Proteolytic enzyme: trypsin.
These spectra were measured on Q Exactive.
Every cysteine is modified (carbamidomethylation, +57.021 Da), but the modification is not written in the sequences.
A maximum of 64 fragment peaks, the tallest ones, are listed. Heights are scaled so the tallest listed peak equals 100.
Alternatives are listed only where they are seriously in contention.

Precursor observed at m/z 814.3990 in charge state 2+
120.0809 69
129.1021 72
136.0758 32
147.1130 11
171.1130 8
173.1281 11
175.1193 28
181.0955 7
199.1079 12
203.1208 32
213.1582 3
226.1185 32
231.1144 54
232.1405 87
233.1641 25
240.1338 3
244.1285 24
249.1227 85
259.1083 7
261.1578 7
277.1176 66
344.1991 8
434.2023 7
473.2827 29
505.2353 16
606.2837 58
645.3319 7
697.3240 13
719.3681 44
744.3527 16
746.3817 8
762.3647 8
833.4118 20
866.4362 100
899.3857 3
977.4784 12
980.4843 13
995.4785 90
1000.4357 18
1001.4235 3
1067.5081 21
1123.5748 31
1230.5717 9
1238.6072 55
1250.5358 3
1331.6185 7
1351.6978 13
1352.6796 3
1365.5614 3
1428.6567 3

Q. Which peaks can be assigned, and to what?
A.
mz,ion
175.1193,y1 +R
232.1405,y2 +G
434.2023,y4 +SD
606.2837,y6 +TA
719.3681,y7 +I
866.4362,y8 +F
995.4785,y9 +E
1238.6072,y11 +DK
1351.6978,y12 +I
277.1176,b2 +EF
505.2353,b4 +ID
762.3647,b6 +KE
1123.5748,b9 +FIT
977.4784,y9-18
259.1083,b2-18
744.3527,b6-18
249.1227,a2
244.1285,int(DK)
120.0809,F immonium

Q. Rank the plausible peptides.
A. EFIDKEFITASDGR
Probability correct: 0.99
Probable second peptide in the scan: FLDSYTSDSFSSGGR [z=2] - b2 261.1578, y7 697.3240, y9 899.3857, y10 1000.4357, y12 1250.5358, y13 1365.5614